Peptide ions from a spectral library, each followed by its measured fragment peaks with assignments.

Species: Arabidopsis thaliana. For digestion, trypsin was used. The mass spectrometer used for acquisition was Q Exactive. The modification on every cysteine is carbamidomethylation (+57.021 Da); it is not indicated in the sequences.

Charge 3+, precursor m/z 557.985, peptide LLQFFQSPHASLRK
404.737 150
476.594 346
503.775 269 y9-NH3^2
512.295 323 y9^2
548.320 216
574.370 200 y5
585.825 559 y10^2
650.333 241
659.360 829 y11^2
680.394 127
686.376 293
714.374 999 y12-H2O^2
717.330 110
723.387 314 y12^2
743.439 331
808.487 830 y7
844.476 374
895.513 683 y8
1023.572 336 y9
Posterior probability: 99%

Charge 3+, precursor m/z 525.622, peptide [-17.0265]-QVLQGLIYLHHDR
341.228 169
395.229 94
406.202 74
411.888 161
420.707 465 y6^2
423.262 181
427.195 385
447.262 58 int. GLIY
477.251 502 y7^2
489.284 108
509.275 102 b5
515.333 49
534.295 142
552.305 215
562.306 863 y9^2
564.265 668 y4
574.333 130
617.824 978 y10-NH3^2
629.376 222
665.384 314
677.351 533 y5
778.472 106
797.275 97
803.447 129
814.490 162
840.414 999 y6
953.496 302 y7
977.561 191
1048.596 327
Posterior probability: 99%

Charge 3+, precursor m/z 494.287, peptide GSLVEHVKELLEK
366.181 167 int. VEH
446.270 98 y11^3
465.249 59 int. VEHV
488.283 77 parent-H2O^3
498.300 446 y8^2
553.816 254 y9-H2O^2
562.825 390 y9^2
597.409 146
612.356 999 y10^2
631.369 63 y5
668.892 492 y11^2
759.466 224 y6
858.530 240 y7
Posterior probability: 99%